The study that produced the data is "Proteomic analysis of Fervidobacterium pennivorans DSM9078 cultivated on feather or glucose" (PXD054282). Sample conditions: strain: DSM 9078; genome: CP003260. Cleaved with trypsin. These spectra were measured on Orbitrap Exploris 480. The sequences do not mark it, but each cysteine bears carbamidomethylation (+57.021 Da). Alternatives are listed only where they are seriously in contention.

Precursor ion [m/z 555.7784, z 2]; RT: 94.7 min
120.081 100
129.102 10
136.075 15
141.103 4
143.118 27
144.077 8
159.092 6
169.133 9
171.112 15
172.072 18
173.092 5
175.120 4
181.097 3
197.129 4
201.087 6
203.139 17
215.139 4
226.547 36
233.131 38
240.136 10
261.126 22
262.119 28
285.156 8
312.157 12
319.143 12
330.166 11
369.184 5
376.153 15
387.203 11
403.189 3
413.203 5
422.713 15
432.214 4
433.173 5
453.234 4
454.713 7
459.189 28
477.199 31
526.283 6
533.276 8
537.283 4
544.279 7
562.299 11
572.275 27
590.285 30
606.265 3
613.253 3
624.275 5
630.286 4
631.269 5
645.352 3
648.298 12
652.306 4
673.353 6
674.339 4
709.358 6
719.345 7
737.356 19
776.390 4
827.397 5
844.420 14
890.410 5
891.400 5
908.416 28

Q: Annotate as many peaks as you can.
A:
203.139  y2 +LA
261.126  b2 +M[Oxidation]I
376.153  b3 +D
477.199  b4 +T
590.285  b5 +L
737.356  b6 +F
908.416  b8 +NG
197.129  b2-CH4SO
312.157  b3-CH4SO
413.203  b4-CH4SO
459.189  b4-H2O
526.283  b5-CH4SO
572.275  b5-H2O
673.353  b6-CH4SO
719.345  b6-H2O
844.420  b8-CH4SO
890.410  b8-H2O
233.131  a2
709.358  a6
143.118  internal-GL-CO
144.077  internal-NG-CO
171.112  internal-GL
172.072  internal-NG
215.139  internal-TL
262.119  internal-FN
285.156  internal-NGL
330.166  internal-IDT
120.081  Imm-F

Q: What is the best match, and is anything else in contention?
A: M[Oxidation]IDTLFNGLA
Posterior probability: 0.99